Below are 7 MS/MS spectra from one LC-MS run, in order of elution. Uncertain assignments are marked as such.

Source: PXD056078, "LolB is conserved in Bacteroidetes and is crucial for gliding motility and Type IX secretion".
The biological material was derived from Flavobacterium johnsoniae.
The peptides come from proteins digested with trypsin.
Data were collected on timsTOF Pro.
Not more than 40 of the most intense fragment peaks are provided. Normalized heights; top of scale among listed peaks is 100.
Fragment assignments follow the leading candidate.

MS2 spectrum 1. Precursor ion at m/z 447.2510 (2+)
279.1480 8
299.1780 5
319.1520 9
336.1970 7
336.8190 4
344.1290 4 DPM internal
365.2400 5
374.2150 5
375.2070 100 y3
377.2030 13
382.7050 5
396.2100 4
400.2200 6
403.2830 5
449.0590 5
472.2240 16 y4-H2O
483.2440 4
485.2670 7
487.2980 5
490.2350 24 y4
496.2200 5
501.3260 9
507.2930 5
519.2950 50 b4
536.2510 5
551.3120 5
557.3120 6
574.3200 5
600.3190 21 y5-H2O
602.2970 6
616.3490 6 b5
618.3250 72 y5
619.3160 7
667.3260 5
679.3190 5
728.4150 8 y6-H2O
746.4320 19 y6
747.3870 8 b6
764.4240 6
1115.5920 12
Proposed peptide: FKKDPMK, very high, 99%
PTMs: none
Precursor error: +3.8 ppm
Explained intensity: 65%
Backbone bonds with an ion: 6 of 6
Source protein: Membrane protein insertase YidC (yidC, A0A1M5NUQ2)
Species: Flavobacterium johnsoniae
Order taken from the database: none

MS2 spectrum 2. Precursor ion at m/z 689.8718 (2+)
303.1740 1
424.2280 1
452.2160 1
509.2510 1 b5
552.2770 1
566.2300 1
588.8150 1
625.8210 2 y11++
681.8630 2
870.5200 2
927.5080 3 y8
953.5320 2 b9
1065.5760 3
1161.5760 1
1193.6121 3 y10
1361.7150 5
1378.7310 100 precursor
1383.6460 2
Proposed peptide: KGEHGALLFHNR, high, 90%
PTMs: none
Precursor error: +1.8 ppm
Explained intensity: 83%
Backbone bonds with an ion: 5 of 11
Order taken from the database: E3-H4, A6-F9, H10-R12

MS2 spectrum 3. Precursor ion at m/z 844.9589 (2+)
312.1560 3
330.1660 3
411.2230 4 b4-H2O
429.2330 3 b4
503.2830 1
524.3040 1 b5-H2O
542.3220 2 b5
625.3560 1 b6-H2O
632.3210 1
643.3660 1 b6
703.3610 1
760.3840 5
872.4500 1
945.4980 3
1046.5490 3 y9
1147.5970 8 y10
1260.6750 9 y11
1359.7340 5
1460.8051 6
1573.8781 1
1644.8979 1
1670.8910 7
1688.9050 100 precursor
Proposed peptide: VITDLTNNKGAWTQK, low, 60%

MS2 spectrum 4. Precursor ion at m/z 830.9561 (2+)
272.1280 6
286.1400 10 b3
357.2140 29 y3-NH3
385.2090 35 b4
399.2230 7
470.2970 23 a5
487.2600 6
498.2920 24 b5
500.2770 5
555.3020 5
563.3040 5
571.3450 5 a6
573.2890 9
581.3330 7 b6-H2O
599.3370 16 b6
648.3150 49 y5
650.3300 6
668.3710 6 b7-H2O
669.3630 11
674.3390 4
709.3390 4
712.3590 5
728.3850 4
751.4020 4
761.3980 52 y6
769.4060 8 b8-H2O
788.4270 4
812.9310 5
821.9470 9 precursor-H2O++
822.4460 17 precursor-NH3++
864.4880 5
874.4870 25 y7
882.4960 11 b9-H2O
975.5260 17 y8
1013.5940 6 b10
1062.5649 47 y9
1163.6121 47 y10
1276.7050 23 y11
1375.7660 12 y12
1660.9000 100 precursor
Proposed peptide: IGDVLTSTIIC[+57.0215]NNLK, very high, 99%
PTMs: carbamidomethylation on C11
Precursor error: +6.7 ppm
Explained intensity: 86%
Backbone bonds with an ion: 8 of 14
Source protein: Heptosyltransferase-2 (SAMN05444388_105265, A0A1M5P7M6)
Species: Flavobacterium johnsoniae
Order taken from the database: I1-D3, C11-K15

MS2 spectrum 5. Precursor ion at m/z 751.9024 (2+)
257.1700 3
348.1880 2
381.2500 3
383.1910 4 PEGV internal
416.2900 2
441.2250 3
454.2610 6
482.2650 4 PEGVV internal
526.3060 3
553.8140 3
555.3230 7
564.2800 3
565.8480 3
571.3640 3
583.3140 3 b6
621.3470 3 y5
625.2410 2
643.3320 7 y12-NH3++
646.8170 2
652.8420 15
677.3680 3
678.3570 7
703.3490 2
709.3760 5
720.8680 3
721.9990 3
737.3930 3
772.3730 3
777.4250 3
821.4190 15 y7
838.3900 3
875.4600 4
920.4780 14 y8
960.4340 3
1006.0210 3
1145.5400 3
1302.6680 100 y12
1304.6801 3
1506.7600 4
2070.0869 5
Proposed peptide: SLPEGVVAEAFIDR, high, 90%
PTMs: none
Precursor error: +8.4 ppm
Explained intensity: 55%
Backbone bonds with an ion: 4 of 13
Order taken from the database: S1-L2, P3-V6, A8-E9, A10-R14

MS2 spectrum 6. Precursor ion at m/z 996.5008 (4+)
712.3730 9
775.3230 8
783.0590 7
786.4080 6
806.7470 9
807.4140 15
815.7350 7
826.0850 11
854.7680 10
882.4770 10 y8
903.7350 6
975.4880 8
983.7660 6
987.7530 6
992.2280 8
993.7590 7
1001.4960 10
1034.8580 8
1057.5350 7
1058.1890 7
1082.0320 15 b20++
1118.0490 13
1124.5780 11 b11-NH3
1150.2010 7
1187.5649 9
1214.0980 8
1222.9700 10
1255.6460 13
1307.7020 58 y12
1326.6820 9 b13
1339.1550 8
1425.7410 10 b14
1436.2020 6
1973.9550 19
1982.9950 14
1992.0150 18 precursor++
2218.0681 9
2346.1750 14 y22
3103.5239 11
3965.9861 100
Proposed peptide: TTVTNFGLAHVANVDPFYNTALAGSNPNLTSPLSFGFK, low, 60%

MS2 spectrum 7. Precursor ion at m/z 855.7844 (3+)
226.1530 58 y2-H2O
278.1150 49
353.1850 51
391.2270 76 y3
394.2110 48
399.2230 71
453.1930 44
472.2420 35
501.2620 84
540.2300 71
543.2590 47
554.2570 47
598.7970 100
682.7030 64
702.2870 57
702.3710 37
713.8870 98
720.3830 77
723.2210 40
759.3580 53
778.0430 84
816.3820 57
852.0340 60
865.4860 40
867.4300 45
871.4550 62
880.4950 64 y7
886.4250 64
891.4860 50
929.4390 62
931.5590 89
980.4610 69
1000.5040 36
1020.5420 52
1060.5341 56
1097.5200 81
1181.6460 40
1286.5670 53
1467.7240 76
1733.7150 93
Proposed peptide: VTEQIDALEVMGVNSVNYLVFPK, low, 60%